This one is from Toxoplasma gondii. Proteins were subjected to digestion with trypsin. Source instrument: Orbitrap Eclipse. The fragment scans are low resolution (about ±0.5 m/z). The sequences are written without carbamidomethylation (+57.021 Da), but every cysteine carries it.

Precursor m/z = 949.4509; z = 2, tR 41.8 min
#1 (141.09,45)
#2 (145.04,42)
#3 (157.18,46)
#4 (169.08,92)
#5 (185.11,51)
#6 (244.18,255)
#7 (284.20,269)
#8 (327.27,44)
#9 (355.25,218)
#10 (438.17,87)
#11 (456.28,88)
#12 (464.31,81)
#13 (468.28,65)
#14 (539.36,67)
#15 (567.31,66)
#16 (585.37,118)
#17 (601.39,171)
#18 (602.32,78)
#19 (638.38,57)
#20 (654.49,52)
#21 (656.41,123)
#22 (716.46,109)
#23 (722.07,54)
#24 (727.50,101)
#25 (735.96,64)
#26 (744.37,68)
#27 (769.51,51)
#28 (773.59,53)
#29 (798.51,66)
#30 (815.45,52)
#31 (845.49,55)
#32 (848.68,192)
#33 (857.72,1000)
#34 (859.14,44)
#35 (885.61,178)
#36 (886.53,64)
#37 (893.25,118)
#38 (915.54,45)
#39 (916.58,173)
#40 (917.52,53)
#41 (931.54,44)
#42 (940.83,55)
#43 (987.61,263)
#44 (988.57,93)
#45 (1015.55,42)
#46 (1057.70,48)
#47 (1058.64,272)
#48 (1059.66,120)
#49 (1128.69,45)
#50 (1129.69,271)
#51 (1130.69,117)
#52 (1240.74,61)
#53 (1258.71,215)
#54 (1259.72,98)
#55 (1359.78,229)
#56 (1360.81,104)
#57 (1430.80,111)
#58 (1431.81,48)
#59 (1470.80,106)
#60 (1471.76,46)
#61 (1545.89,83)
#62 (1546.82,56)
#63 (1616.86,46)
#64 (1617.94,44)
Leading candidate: LAPADATEAAAAEN(deam)HGYPK
Conf.: very likely, 95%
Mods: deamidation on N14
Formula: C82H124N22O30
Calculated mass: 1896.8854 Da
Explained intensity: 67%
Bond coverage: 16 of 18
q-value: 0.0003
Protein match: acid phosphatase (GAP50, A0A125YT84)
Residues: 160-178
Observed mass: 1896.887 Da
Order not shown by the fragments: G16-Y17, P18-K19
Peaks accounted for: 157.18 a2; 244.18 y2; 464.31 y4; 468.28 b5; 539.36 b6; 601.39 y5; 602.32 y5 isotope; 716.46 y6; 769.51 b8; 773.59 y15^2+; 845.49 y7; 848.68 y17-18^2+; 857.72 y17^2+; 893.25 y18^2+; 916.58 y8; 917.52 y8 isotope; 940.83 prec-18^2+; 987.61 y9; 988.57 y9 isotope; 1058.64 y10; 1059.66 y10 isotope; 1129.69 y11; 1130.69 y11 isotope; 1240.74 y12-18; 1258.71 y12; 1259.72 y12 isotope; 1359.78 y13; 1360.81 y13 isotope; 1430.80 y14; 1431.81 y14 isotope; 1545.89 y15; 1546.82 y15 isotope; 1616.86 y16; 1617.94 y16 isotope